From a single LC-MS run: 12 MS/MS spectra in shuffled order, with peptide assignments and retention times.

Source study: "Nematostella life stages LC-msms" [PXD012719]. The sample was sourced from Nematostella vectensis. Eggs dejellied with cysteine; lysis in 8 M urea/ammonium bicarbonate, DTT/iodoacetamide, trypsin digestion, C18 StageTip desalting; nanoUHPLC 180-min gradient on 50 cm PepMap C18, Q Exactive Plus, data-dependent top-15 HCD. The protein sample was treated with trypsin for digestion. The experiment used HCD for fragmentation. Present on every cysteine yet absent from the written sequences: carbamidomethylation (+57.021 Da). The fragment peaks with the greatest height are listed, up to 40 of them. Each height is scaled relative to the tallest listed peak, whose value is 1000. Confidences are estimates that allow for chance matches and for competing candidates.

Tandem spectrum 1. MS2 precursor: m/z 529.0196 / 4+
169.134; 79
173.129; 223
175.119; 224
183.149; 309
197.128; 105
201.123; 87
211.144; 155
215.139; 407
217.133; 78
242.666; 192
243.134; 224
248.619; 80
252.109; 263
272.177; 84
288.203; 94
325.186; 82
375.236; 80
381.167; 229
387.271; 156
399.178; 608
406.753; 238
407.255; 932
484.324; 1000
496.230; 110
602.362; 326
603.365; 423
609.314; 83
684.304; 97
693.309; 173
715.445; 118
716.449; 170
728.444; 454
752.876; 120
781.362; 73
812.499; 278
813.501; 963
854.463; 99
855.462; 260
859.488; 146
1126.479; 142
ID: HNFPIGDESEKMPFPVIR
Estimated probability: 0.99
Other contenders: none
Fragment annotation:
- 175.12: y(1) +R
- 288.20: y(2) +I
- 387.27: y(3) +V
- 484.32: y(4) +P
- 242.67: y(4) 2+
- 728.44: y(6) +PF
- 859.49: y(7) +M
- 752.88: y(13) 2+
- 252.11: b(2) +HN
- 399.18: b(3) +F
- 496.23: b(4) +P
- 248.62: b(4) 2+
- 609.31: b(5) +I
- 781.36: b(7) +GD
- 1126.48: b(10) +ESE
- 693.31: b(12) 2+ +KM
- 381.17: b(3)-H2O
- 684.30: b(12)-H2O 2+
- 169.13: int PV-CO
- 183.15: int PI-CO
- 197.13: int PV
- 211.14: int PI
RT (min): 89.8

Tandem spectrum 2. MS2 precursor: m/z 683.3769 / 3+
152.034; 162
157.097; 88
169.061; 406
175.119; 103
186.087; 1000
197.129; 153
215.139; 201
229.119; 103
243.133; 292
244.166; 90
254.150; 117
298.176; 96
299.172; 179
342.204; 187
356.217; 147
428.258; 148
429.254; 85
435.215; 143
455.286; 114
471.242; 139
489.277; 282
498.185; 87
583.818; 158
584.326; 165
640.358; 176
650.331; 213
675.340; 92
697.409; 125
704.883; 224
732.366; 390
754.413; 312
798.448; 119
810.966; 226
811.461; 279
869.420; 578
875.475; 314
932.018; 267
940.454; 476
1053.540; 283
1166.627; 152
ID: GQIEIVELLLAHGADINSR
Estimated probability: 0.99
Other contenders: none
Fragment annotation:
- 175.12: y(1) +R
- 489.28: y(4) +INS
- 675.34: y(6) +AD
- 732.37: y(7) +G
- 869.42: y(8) +H
- 435.22: y(8) 2+
- 940.45: y(9) +A
- 1053.54: y(10) +L
- 1166.63: y(11) +L
- 583.82: y(11) 2+
- 704.88: y(13) 2+ +EL
- 754.41: y(14) 2+ +V
- 810.97: y(15) 2+ +I
- 875.48: y(16) 2+ +E
- 932.02: y(17) 2+ +I
- 186.09: b(2) +GQ
- 299.17: b(3) +I
- 640.36: b(6) +EIV
- 169.06: b(2)-NH3
- 215.14: int IE-CO
- 229.12: int VE
- 243.13: int IE
- 342.20: int EIV
- 356.22: int IEI
- 455.29: int IEIV
- 471.24: int EIVE
- 811.46: y(15) 2+ isotope
RT (min): 129.2

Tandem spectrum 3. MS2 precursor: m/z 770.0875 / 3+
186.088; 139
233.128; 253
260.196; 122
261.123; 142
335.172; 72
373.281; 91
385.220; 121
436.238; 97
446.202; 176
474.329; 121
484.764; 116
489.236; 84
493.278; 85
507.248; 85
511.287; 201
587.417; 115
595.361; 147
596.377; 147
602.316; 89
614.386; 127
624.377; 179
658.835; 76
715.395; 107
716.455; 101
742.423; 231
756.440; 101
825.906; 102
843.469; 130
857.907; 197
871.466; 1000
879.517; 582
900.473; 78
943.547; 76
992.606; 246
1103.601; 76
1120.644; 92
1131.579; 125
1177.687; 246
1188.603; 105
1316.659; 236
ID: DLRPIFEPYGQIYELTILK
Estimated probability: 0.99
Other contenders: none
Fragment annotation:
- 260.20: y(2) +LK
- 373.28: y(3) +I
- 474.33: y(4) +T
- 587.42: y(5) +L
- 716.46: y(6) +E
- 879.52: y(7) +Y
- 992.61: y(8) +I
- 1177.69: y(10) +GQ
- 385.22: b(3) +DLR
- 595.36: b(5) +PI
- 742.42: b(6) +F
- 871.47: b(7) +E
- 436.24: b(7) 2+
- 484.76: b(8) 2+ +P
- 1131.58: b(9) +Y
- 1188.60: b(10) +G
- 1316.66: b(11) +Q
- 658.84: b(11) 2+
- 233.13: b(4)-NH3 2+
- 843.47: a(7)
- 186.09: int GQ
- 261.12: int PY
- 446.20: int PYGQ
- 507.25: int YELT
RT (min): 136.8

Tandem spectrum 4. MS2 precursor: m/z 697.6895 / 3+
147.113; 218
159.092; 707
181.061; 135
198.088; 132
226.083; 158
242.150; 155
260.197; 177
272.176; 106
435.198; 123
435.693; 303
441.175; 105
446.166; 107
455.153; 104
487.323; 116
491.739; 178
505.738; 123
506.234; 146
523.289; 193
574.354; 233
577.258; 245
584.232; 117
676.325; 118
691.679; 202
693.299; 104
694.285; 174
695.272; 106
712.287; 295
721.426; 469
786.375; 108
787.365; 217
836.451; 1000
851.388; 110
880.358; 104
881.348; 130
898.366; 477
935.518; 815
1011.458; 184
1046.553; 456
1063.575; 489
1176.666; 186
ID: QNDDKQWLQVDFSNIIK
Estimated probability: 0.99
Other contenders: none
Fragment annotation:
- 147.11: y(1) +K
- 260.20: y(2) +I
- 487.32: y(4) +NI
- 574.35: y(5) +S
- 721.43: y(6) +F
- 836.45: y(7) +D
- 935.52: y(8) +V
- 1063.58: y(9) +Q
- 1176.67: y(10) +L
- 1046.55: y(9)-NH3
- 523.29: y(9)-H2O 2+
- 226.08: b(2)-NH3
- 455.15: b(4)-H2O
- 584.23: b(5)-NH3
- 712.29: b(6)-NH3
- 898.37: b(7)-NH3
- 1011.46: b(8)-NH3
- 505.74: b(8)-H2O 2+
- 506.23: b(8)-NH3 2+
- 851.39: b(14)-NH3 2+
- 691.68: p-H2O 3+
- 242.15: int LQ
- 159.09: immonium W
RT (min): 113.1

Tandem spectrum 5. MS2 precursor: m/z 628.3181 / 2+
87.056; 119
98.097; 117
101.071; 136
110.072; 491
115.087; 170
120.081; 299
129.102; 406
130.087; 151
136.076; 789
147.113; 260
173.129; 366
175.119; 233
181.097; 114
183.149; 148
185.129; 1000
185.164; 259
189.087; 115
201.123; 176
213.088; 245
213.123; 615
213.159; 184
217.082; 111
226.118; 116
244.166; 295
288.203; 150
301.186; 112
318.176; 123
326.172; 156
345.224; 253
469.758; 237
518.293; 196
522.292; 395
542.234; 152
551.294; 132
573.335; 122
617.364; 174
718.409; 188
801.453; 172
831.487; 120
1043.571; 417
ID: DTTHDLLDGLR
Estimated probability: 0.99
Other contenders: none
Fragment annotation:
- 175.12: y(1) +R
- 288.20: y(2) +L
- 345.22: y(3) +G
- 573.34: y(5) +LD
- 801.45: y(7) +DL
- 469.76: y(8) 2+ +H
- 217.08: b(2) +DT
- 189.09: a(2)
- 110.07: immonium H
RT (min): 83.2

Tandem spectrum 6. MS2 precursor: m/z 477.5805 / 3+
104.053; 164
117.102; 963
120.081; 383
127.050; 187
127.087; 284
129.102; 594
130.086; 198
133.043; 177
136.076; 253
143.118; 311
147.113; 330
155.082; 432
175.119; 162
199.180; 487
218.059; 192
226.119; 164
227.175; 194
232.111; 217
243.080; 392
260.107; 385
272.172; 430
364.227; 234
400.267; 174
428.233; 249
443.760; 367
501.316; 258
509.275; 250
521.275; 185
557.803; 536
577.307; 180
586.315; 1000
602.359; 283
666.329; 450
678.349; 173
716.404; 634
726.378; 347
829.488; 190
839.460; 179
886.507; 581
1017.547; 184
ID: VCGPMGINTTKPR
Estimated probability: 0.99
Other contenders: none
Fragment annotation:
- 175.12: y(1) +R
- 272.17: y(2) +P
- 400.27: y(3) +K
- 501.32: y(4) +T
- 602.36: y(5) +T
- 716.40: y(6) +N
- 829.49: y(7) +I
- 886.51: y(8) +G
- 443.76: y(8) 2+
- 1017.55: y(9) +M
- 509.28: y(9) 2+
- 557.80: y(10) 2+ +P
- 586.32: y(11) 2+ +G
- 666.33: y(12) 2+ +C
- 260.11: b(2) +VC
- 577.31: y(11)-H2O 2+
- 232.11: a(2)
- 127.09: int GP-CO
- 155.08: int GP
- 218.06: int CG
- 104.05: immonium M
- 133.04: immonium C(cam)
RT (min): 50.9

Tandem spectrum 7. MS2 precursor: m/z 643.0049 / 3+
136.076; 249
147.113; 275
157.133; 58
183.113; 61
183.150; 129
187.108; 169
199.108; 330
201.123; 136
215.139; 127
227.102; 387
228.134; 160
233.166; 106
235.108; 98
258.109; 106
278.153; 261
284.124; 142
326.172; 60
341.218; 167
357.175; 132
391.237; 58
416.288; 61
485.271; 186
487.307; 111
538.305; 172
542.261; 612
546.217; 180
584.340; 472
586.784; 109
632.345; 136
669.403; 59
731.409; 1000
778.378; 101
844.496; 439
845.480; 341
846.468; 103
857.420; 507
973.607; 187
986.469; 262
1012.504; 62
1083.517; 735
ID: KGAEVVFLPEGFDFLMK
Estimated probability: 0.99
Other contenders: none
Fragment annotation:
- 147.11: y(1) +K
- 278.15: y(2) +M
- 391.24: y(3) +L
- 538.31: y(4) +F
- 857.42: y(7) +GFD
- 986.47: y(8) +E
- 1083.52: y(9) +P
- 542.26: y(9) 2+
- 485.27: b(5)
- 584.34: b(6) +V
- 731.41: b(7) +F
- 844.50: b(8) +L
- 199.11: int PE-CO
- 227.10: int PE
- 258.11: int GAE
- 284.12: int PEG
- 357.18: int GAEV
- 546.22: int PEGFD
RT (min): 128.9

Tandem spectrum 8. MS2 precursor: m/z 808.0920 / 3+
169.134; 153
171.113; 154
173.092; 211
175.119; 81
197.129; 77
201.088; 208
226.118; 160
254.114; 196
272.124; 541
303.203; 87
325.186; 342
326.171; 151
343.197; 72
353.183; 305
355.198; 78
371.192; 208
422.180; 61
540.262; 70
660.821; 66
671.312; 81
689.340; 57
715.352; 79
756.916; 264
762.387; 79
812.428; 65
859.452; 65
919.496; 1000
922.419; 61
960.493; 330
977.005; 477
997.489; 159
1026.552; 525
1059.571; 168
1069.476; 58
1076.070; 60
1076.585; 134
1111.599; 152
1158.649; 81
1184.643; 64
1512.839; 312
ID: EAAVVDPVEPEKVVTAVQEEGVK
Estimated probability: 0.99
Other contenders: none
Fragment annotation:
- 303.20: y(3) +GVK
- 689.34: y(6) +QEE
- 859.45: y(8) +AV
- 960.49: y(9) +T
- 1059.57: y(10) +V
- 1158.65: y(11) +V
- 1512.84: y(14) +PEK
- 756.92: y(14) 2+
- 919.50: y(17) 2+ +PVE
- 977.01: y(18) 2+ +D
- 1026.55: y(19) 2+ +V
- 1076.07: y(20) 2+ +V
- 1111.60: y(21) 2+ +A
- 201.09: b(2) +EA
- 272.12: b(3) +A
- 371.19: b(4) +V
- 812.43: y(15)-H2O 2+
- 254.11: b(3)-H2O
- 353.18: b(4)-H2O
- 173.09: a(2)
- 343.20: a(4)
- 169.13: int PV-CO
- 171.11: int AV
- 197.13: int PV
- 326.17: int PVE
- 355.20: int PEK
RT (min): 95.1

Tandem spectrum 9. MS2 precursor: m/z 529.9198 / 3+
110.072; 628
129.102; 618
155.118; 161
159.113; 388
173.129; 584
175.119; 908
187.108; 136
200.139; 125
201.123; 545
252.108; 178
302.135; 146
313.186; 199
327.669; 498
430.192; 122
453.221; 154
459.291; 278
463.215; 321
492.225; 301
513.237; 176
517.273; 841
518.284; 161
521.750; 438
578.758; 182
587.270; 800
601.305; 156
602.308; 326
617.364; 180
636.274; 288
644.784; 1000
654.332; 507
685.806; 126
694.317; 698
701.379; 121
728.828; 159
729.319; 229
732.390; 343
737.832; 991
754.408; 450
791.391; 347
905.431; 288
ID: LSVDMHNHHGAVDR
Estimated probability: 0.99
Other contenders: none
Fragment annotation:
- 175.12: y(1) +R
- 517.27: y(5)
- 654.33: y(6) +H
- 327.67: y(6) 2+
- 791.39: y(7) +H
- 905.43: y(8) +N
- 453.22: y(8) 2+
- 521.75: y(9) 2+ +H
- 587.27: y(10) 2+ +M
- 644.78: y(11) 2+ +D
- 430.19: y(11) 3+
- 694.32: y(12) 2+ +V
- 463.22: y(12) 3+
- 737.83: y(13) 2+ +S
- 492.23: y(13) 3+
- 201.12: b(2) +LS
- 513.24: y(9)-NH3 2+
- 578.76: y(10)-NH3 2+
- 636.27: y(11)-NH3 2+
- 685.81: y(12)-NH3 2+
- 728.83: y(13)-H2O 2+
- 729.32: y(13)-NH3 2+
- 173.13: a(2)
- 159.11: int SV-CO
- 187.11: int SV
- 252.11: int HN
- 302.14: int SVD
- 110.07: immonium H
RT (min): 47.0

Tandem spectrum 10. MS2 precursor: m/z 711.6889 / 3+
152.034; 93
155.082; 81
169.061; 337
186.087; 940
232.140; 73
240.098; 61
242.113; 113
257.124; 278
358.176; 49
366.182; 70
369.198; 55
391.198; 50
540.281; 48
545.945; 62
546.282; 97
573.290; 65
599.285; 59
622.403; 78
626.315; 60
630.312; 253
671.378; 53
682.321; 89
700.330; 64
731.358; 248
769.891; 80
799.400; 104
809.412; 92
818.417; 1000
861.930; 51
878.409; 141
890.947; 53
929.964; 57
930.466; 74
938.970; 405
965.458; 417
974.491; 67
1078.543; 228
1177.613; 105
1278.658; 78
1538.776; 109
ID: GQAPGSPPYTVLSFTGGFHGR
Estimated probability: 0.99
Other contenders: none
Fragment annotation:
- 232.14: y(2) +GR
- 369.20: y(3) +H
- 573.29: y(5) +GF
- 630.31: y(6) +G
- 731.36: y(7) +T
- 366.18: y(7) 2+
- 965.46: y(9) +SF
- 1078.54: y(10) +L
- 1177.61: y(11) +V
- 1278.66: y(12) +T
- 1538.78: y(14) +PY
- 769.89: y(14) 2+
- 818.42: y(15) 2+ +P
- 861.93: y(16) 2+ +S
- 938.97: y(18) 2+ +PG
- 626.32: y(18) 3+
- 974.49: y(19) 2+ +A
- 186.09: b(2) +GQ
- 257.12: b(3) +A
- 809.41: y(15)-H2O 2+
- 929.96: y(18)-H2O 2+
- 930.47: y(18)-NH3 2+
- 169.06: b(2)-NH3
- 240.10: b(3)-NH3
- 155.08: int PG
- 242.11: int PGS
- 358.18: int PPY
- 599.29: int PGSPPY
- 671.38: int PPYTVL
RT (min): 95.6

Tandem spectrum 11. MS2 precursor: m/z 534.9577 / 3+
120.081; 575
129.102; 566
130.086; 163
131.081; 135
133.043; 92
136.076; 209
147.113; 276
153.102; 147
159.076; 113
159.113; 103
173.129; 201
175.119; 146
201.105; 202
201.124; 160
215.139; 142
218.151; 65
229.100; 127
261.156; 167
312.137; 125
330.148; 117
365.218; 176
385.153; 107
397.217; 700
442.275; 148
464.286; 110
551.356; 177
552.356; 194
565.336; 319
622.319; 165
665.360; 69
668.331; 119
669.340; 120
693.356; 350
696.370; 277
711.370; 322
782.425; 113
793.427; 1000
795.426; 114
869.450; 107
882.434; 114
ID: EKLGPDAVPMTVFAK
Estimated probability: 0.99
Other contenders: none
Fragment annotation:
- 147.11: y(1) +K
- 218.15: y(2) +A
- 365.22: y(3) +F
- 464.29: y(4) +V
- 565.34: y(5) +T
- 696.37: y(6) +M
- 793.43: y(7) +P
- 397.22: y(7) 2+
- 711.37: b(7)
- 693.36: b(13) 2+
- 129.10: y(1)-H2O
- 130.09: y(1)-NH3
- 201.12: y(2)-NH3
- 622.32: b(6)-H2O
- 201.11: int PM-CO
- 229.10: int PM
- 312.14: int PMT-H2O
- 330.15: int PMT
- 120.08: immonium F
RT (min): 84.7

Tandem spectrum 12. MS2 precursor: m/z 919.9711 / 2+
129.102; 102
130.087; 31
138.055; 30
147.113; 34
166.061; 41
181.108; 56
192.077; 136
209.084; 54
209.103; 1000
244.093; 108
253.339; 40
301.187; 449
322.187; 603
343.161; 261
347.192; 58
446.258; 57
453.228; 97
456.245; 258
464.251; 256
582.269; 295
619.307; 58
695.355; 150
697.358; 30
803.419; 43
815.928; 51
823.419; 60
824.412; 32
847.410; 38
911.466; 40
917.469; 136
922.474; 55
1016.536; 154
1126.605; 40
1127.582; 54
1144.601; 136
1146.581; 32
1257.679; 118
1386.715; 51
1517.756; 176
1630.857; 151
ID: AHIMEIQVNGGKDVAEK
Estimated probability: 0.99
Other contenders: none
Fragment annotation:
- 147.11: y(1) +K
- 347.19: y(3) +AE
- 446.26: y(4) +V
- 803.42: y(8)
- 917.47: y(9) +N
- 1016.54: y(10) +V
- 1144.60: y(11) +Q
- 1257.68: y(12) +I
- 1386.72: y(13) +E
- 1517.76: y(14) +M
- 1630.86: y(15) +I
- 815.93: y(15) 2+
- 209.10: b(2) +AH
- 322.19: b(3) +I
- 453.23: b(4) +M
- 582.27: b(5) +E
- 695.36: b(6) +I
- 823.42: b(7) +Q
- 922.47: b(8) +V
- 697.36: b(13) 2+
- 129.10: y(1)-H2O
- 130.09: y(1)-NH3
- 1127.58: y(11)-NH3
- 181.11: a(2)
- 911.47: p-NH3 2+
RT (min): 53.0